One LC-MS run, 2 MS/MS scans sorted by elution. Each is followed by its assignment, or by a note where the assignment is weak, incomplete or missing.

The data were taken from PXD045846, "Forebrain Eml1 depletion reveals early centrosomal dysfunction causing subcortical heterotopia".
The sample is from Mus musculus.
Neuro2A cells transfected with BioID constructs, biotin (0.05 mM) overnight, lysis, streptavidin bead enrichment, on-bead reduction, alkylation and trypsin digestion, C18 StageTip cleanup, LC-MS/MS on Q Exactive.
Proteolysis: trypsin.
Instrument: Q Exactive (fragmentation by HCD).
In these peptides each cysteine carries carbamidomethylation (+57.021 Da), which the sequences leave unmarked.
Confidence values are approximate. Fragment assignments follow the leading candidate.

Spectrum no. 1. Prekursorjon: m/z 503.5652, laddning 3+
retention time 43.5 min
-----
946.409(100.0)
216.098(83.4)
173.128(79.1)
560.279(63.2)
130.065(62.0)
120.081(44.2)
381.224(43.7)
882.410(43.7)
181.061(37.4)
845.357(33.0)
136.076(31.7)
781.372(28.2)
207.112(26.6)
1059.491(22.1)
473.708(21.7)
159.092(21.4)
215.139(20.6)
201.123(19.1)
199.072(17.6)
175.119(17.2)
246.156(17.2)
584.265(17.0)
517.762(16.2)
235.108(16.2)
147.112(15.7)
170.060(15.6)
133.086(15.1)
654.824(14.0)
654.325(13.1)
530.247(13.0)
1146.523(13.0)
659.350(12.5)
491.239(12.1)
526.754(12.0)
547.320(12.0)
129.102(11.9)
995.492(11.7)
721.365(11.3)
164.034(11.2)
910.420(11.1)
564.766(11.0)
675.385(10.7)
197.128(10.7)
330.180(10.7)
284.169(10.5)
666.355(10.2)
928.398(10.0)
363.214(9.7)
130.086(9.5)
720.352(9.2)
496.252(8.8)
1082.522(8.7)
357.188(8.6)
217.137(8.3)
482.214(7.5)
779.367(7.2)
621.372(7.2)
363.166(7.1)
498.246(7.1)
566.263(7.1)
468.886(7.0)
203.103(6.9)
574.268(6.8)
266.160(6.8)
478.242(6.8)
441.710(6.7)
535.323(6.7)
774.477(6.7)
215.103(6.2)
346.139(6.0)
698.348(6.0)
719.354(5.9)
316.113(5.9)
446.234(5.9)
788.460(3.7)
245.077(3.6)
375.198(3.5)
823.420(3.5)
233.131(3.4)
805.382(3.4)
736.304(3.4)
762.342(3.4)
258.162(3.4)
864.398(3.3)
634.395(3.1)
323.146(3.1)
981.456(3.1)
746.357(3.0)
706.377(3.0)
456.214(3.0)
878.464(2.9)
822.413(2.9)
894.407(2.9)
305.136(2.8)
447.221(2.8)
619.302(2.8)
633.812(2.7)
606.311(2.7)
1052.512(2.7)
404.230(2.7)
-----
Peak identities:
147.112 → y1 +K
284.169 → y2 +H
381.224 → y3 +P
845.357 → y7
946.409 → y8 +T
473.708 → y8++
1059.491 → y9 +L
530.247 → y9++
1146.523 → y10 +S
216.098 → b2 +SQ
363.166 → b3 +F
129.102 → y1-H2O
130.086 → y1-NH3
266.160 → y2-H2O
363.214 → y3-H2O
882.410 → y8-CH4SO
928.398 → y8-H2O
441.710 → y8-CH4SO++
995.492 → y9-CH4SO
498.246 → y9-CH4SO++
1082.522 → y10-CH4SO
564.766 → y10-H2O++
199.072 → b2-NH3
346.139 → b3-NH3
120.081 → immonium F
136.076 → immonium Y
Top candidate: SQFSLTN[Ammonia-loss]GM[Oxidation]YPHK (fair, 70%)
Precursor neutral mass: 1507.674 Da

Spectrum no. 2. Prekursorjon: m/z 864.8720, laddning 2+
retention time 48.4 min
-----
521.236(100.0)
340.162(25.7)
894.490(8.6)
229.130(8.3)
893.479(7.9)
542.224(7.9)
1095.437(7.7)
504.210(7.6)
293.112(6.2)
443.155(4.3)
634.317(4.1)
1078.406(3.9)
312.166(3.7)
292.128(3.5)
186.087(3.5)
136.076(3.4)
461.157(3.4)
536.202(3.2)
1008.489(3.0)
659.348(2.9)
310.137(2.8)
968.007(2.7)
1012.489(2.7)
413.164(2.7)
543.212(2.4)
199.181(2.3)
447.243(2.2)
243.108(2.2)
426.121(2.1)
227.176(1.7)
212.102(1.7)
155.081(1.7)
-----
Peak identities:
310.137 → y2 +QY
521.236 → y5 +PGG
634.317 → y6 +I
461.157 → b5
1095.437 → b10
292.128 → y2-H2O
293.112 → y2-NH3
504.210 → y5-NH3
443.155 → b5-H2O
542.224 → b6-H2O
543.212 → b6-NH3
1078.406 → b10-NH3
155.081 → int PG
186.087 → int GQ
212.102 → int PGG
243.108 → int GGQ
340.162 → int PGGQ
136.076 → immonium Y
Top candidate: SGNSDVYENEIPGGQY (good, 90%)
Backbone bonds with an ion: 4 of 15
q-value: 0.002
Precursor neutral mass: 1727.729 Da
Cleavage: one end was not made by the enzyme
Residues the ladder does not order: S1-D5, V6-E10, P12-G14, Q15-Y16